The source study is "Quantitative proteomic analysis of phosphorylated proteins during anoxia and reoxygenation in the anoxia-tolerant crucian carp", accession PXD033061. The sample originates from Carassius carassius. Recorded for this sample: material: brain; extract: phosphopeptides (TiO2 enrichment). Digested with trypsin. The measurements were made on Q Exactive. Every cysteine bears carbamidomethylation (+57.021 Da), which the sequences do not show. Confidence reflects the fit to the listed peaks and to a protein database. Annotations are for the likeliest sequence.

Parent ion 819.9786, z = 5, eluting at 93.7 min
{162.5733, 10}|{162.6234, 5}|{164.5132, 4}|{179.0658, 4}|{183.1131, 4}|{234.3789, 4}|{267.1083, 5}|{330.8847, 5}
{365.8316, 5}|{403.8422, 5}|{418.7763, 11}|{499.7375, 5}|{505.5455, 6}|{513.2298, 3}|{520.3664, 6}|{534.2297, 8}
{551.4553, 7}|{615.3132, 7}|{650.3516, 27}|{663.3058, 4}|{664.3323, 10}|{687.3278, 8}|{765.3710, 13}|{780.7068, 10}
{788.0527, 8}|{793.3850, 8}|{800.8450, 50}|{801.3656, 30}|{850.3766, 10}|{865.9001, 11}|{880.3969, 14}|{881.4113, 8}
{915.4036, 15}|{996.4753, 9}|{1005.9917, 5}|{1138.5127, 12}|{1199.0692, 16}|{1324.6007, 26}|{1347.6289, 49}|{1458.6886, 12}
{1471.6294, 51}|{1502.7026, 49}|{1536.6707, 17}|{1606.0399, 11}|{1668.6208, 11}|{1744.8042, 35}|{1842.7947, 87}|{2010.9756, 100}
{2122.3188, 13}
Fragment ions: 650.3516 (y5), 765.3710 (y6 +D), 880.3969 (y7 +D), 1347.6289 (y11), 2010.9756 (y17), 1005.9917 (y17++), 1199.0692 (y20++ +EQE), 1324.6007 (b12), 1471.6294 (b13 +M[Oxidation]), 800.8450 (b14++ +E), 534.2297 (b14+++), 850.3766 (b15++ +V), 1458.6886 (y12-NH3), 687.3278 (b13-H3PO4++), 1502.7026 (b14-H3PO4), 1536.6707 (b14-CH4SO), 865.9001 (b16-H3PO4++), 267.1083 (internal HE)
Rank 1: AGS[Phospho]LHKHELAEAM[Oxidation]EVEQEGLVEHQPLEQDDLNFEK
Estimated confidence: 90%
Modified residues: phosphorylation on S3 and oxidation on M13 | Elemental formula: C172H268N47O65PS | Calculated monoisotopic mass: 4094.8569 Da | Intensity explained: 56% | Bond coverage: 9 of 34 | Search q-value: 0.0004 | Measured neutral mass: 4094.857 Da